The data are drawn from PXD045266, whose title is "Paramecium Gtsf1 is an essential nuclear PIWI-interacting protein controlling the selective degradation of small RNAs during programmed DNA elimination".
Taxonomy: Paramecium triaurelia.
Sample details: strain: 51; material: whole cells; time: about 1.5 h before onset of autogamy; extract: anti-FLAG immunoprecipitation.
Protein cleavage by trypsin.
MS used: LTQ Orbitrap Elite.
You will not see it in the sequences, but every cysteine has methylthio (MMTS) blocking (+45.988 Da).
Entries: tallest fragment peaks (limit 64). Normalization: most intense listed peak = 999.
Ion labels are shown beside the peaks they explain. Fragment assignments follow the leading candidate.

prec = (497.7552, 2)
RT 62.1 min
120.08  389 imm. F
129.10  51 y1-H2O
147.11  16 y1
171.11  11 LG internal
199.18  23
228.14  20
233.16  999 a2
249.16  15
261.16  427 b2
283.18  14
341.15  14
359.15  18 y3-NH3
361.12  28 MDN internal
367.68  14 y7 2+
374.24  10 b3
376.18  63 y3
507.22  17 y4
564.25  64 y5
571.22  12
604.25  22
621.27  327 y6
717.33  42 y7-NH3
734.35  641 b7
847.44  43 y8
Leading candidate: FILGGMDNK, 0.99
Modified residues: none; Monoisotopic mass: 993.4954 Da; Intensity explained: 96%